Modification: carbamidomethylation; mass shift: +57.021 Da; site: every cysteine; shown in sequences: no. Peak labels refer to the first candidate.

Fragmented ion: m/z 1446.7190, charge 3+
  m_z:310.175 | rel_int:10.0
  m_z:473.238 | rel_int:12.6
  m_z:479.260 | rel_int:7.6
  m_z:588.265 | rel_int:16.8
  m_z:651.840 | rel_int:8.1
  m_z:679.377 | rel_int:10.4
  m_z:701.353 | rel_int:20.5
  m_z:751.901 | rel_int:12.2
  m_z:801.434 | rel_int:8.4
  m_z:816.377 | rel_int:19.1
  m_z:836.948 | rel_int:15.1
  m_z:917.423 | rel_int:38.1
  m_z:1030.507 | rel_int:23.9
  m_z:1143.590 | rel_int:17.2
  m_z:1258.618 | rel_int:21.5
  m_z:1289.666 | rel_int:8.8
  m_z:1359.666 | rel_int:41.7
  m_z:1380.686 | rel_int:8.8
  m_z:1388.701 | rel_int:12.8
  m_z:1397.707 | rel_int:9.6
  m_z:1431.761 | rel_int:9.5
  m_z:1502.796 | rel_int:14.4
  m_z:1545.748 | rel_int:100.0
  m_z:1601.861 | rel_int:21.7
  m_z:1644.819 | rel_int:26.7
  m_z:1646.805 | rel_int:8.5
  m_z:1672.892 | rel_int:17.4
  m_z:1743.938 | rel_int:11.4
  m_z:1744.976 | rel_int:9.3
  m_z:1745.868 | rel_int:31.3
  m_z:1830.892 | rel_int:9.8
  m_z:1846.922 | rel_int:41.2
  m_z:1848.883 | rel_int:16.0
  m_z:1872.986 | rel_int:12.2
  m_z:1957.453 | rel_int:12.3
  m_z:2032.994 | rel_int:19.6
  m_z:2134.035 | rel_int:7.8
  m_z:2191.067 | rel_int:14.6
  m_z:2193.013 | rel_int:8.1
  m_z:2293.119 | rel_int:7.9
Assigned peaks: {"y2": 310.175, "y3": 473.238, "int(PQPGV)": 479.260, "y4": 588.265, "b7": 679.377, "y5": 701.353, "b15^2+": 751.901, "b16^2+": 801.434, "y6": 816.377, "b17^2+": 836.948, "y7": 917.423, "y8": 1030.507, "y9": 1143.590, "y10": 1258.618, "y11": 1359.666, "b28-NH3^2+": 1388.701, "b14": 1431.761, "b15": 1502.796, "y12": 1545.748, "b16": 1601.861, "y13": 1644.819, "b17": 1672.892, "b18": 1743.938, "y14": 1745.868, "y15": 1846.922, "b19": 1872.986, "y16": 2032.994, "y17": 2134.035, "y18": 2191.067}
Proposed sequence: VTPQPGVPREEVAAAVAAESSTGTWTTVWTDLLTDLDYYK
Probability: 0.99
Mass error: -0.6 ppm
Matched intensity: 85%
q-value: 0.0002
Residues the ladder does not order: V1-V7, P8-A14, S20-T22, Y39-K40

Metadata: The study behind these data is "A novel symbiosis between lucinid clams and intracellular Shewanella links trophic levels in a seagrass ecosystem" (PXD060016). Conditions of this sample: organism: Loripes orbiculatus with symbionts (Candidatus Thiodiazotropha taylori, Shewanella sp.); material: gill tissue; setting: intertidal seagrass sediment. Digested with trypsin. Instrument and fragmentation method: Q Exactive HF, HCD.